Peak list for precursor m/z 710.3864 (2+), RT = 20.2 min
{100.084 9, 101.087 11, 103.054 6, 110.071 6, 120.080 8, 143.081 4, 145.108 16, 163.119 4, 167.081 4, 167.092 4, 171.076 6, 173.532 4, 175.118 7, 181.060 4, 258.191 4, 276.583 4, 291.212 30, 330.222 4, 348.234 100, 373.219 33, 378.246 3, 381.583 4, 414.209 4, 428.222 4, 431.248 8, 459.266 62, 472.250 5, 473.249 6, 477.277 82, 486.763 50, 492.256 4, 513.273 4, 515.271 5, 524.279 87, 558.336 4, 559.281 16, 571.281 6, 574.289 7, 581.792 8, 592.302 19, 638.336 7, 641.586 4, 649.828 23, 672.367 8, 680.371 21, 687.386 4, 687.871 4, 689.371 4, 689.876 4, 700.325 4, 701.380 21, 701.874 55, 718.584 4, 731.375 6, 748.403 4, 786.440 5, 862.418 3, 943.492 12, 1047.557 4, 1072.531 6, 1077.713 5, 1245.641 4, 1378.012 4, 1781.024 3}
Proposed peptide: [iTRAQ4plex]-LDE[Carbamidomethyl]LRDEGK[iTRAQ4plex]
Chance of being right: 90%
PTMs: an iTRAQ 4-plex tag on the N-terminus, carbamidomethylation on E3 and an iTRAQ 4-plex tag on K9
Theoretical neutral mass: 1418.7609 Da
Mass error: -1.9 ppm
Explained intensity: 70%
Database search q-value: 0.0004
Protein: Albumin (ALB, P02768)
Position in protein: 206-214
Peaks accounted for: 348.234: y2; 524.279: y7^2; 477.277: y3; 459.266: y3-H2O; 701.874: parent-NH3^2; 373.219: b2; 291.212: y1; 701.380: parent-H2O^2; 592.302: y4; 559.281: b3; 145.108: tag ion; 943.492: b6; 672.367: b4; 581.792: y8^2; 431.248: y6^2; 574.289: y4-H2O; 731.375: y5-NH3; 1072.531: b7; 571.281: int. DE[Carbamidomethyl]LR; 472.250: b6^2; 515.271: y7-H2O^2; 748.403: y5; 258.191: b1; 330.222: y2-H2O; 1047.557: y7

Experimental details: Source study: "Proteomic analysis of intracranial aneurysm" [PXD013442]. This sample is of Homo sapiens origin. Recorded for this sample: material: brain vessel tissue; groups in itraq mix: control and three intracranial aneurysm subgroups (pooled). The digesting enzyme was trypsin. The instrument was LTQ Orbitrap, and the fragmentation method was HCD.